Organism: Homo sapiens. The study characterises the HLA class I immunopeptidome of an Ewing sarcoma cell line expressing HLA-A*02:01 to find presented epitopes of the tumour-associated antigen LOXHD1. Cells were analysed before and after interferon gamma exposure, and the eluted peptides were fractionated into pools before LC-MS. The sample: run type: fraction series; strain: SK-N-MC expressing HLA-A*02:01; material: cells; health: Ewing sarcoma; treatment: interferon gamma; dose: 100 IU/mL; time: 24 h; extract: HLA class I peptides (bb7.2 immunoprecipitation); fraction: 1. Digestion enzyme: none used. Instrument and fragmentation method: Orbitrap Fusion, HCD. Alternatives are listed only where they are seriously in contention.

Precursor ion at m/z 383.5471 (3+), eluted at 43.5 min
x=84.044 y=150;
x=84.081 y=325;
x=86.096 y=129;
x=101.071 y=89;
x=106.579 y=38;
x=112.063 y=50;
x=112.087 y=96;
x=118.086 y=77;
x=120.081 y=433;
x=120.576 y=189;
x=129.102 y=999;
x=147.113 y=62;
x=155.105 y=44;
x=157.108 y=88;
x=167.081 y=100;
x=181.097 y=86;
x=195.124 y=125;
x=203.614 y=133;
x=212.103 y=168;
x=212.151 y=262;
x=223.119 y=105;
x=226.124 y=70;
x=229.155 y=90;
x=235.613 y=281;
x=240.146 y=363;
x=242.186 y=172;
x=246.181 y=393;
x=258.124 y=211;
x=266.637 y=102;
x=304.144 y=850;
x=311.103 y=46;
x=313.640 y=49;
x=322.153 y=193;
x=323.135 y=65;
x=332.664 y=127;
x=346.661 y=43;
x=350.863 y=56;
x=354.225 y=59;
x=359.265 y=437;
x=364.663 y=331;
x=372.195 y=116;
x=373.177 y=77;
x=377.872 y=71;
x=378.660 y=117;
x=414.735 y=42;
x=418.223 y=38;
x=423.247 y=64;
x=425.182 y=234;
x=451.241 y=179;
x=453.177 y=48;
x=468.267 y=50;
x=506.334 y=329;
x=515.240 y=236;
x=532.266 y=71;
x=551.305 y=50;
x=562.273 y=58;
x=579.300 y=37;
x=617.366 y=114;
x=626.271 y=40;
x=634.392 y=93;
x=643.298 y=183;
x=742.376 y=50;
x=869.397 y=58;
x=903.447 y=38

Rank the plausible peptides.
RM[Oxidation]PNQFLKV, secure

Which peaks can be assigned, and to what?
immonium Q-NH3 at 84.044 | immonium K-NH3 at 84.081 | immonium L/I at 86.096 | immonium Q at 101.071 | immonium R-NH3 at 112.087 | y1 at 118.086 | immonium F at 120.081 | int(PN) at 212.103 | y2-NH3 at 229.155 | b2-CH4SO at 240.146 | int(LK) at 242.186 | y2 at 246.181 | b4²⁺ at 258.124 | b2 at 304.144 | b5-NH3²⁺ at 313.640 | b5²⁺ at 322.153 | y3 at 359.265 | prec-NH3³⁺ at 377.872 | y7-NH3²⁺ at 414.735 | y7²⁺ at 423.247 | b4-CH4SO at 451.241 | y4 at 506.334 | b4 at 515.240 | b5-CH4SO at 579.300 | y5-NH3 at 617.366 | b5-NH3 at 626.271 | y5 at 634.392 | b5 at 643.298 | b7 at 903.447

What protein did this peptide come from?
Ryanodine receptor 2 (RYR2, Q92736), residues 1598 to 1606.

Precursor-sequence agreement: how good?
With a calculated m/z of 383.5463, the error comes to +2.0 ppm.

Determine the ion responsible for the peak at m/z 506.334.
m/z 506.334 is labelled y4, which refers to the last 4 residues (FLKV), charge 1+.